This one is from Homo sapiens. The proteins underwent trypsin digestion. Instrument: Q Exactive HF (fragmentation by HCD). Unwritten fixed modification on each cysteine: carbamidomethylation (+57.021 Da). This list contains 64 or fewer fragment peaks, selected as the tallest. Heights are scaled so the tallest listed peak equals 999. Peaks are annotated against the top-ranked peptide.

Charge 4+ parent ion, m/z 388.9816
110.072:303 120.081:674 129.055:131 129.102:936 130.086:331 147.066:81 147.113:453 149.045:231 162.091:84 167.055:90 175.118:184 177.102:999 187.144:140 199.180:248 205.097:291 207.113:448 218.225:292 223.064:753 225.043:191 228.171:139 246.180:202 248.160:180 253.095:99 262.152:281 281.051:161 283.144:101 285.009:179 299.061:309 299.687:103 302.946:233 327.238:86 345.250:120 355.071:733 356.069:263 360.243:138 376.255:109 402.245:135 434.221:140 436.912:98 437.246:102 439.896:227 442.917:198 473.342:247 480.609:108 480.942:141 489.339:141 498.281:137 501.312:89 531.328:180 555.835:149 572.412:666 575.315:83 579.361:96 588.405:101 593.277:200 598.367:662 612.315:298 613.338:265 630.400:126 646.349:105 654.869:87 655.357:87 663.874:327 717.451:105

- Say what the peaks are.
  147.113,y1
248.160,y2
376.255,y3
489.339,y4
588.405,y5
717.451,y6
555.835,y9++
613.338,y10++
663.874,y11++
442.917,y11+++
480.609,y12+++
129.102,y1-H2O
130.086,y1-NH3
654.869,y11-H2O++
655.357,y11-NH3++
199.180,a2
110.072,H immonium
480.942,y12+++ isotope

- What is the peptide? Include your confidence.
  ILTDHQKEVLKTK, probability 99%
Apparently also in the isolation window: GFVKVVK [z=2] - b2 205.097, y2 246.180, y3 345.250, y4 473.342, b5 531.328, y5 572.412, b6 630.400